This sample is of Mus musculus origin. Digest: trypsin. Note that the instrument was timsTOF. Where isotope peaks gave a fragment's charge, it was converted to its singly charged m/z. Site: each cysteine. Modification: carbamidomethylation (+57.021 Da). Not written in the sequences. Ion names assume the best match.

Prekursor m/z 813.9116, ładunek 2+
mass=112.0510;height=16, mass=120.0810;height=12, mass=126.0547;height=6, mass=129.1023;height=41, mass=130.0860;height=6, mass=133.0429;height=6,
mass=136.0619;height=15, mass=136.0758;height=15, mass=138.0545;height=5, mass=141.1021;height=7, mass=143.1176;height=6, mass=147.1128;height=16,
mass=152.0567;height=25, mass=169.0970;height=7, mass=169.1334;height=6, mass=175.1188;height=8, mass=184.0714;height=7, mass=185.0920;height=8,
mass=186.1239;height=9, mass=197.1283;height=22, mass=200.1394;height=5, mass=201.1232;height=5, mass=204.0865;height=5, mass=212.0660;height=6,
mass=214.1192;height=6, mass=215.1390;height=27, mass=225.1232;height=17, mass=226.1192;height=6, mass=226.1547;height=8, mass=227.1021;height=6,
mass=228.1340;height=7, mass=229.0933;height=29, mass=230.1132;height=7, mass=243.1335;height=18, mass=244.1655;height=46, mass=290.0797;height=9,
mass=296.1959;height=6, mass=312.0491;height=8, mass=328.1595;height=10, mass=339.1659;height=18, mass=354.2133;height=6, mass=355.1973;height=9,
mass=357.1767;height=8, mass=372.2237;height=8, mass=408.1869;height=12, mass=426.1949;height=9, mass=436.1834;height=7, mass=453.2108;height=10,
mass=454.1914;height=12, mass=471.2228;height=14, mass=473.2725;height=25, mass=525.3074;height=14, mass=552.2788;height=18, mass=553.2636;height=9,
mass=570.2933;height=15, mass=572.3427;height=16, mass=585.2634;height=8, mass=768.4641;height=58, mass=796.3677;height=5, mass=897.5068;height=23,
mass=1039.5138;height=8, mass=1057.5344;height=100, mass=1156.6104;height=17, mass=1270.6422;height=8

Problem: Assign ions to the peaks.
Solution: 147.1128 (y1); 244.1655 (y2); 372.2237 (y3); 473.2725 (y4); 572.3427 (y5); 768.4641 (y7); 897.5068 (y8); 1057.5344 (y9); 1156.6104 (y10); 1270.6422 (y11); 243.1335 (b2); 357.1767 (b3); 471.2228 (b4); 570.2933 (b5); 129.1023 (y1-H2O); 130.0860 (y1-NH3); 226.1547 (y2-H2O); 354.2133 (y3-H2O); 355.1973 (y3-NH3); 1039.5138 (y9-H2O); 225.1232 (b2-H2O); 339.1659 (b3-H2O); 453.2108 (b4-H2O); 454.1914 (b4-NH3); 552.2788 (b5-H2O); 553.2636 (b5-NH3); 215.1390 (a2); 169.1334 (int PV-CO); 186.1239 (int NV-CO); 197.1283 (int PV); 200.1394 (int LN-CO); 201.1232 (int VT); 214.1192 (int NV); 226.1192 (int QP); 227.1021 (int EP); 228.1340 (int LN); 229.0933 (int NN); 230.1132 (int TQ); 290.0797 (int CE); 296.1959 (int PVV); 328.1595 (int NNV); 525.3074 (int PVVTQ); 133.0429 (immonium C(cam))

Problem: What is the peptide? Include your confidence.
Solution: {"ELNNVCEPVVTQPK": "99%"}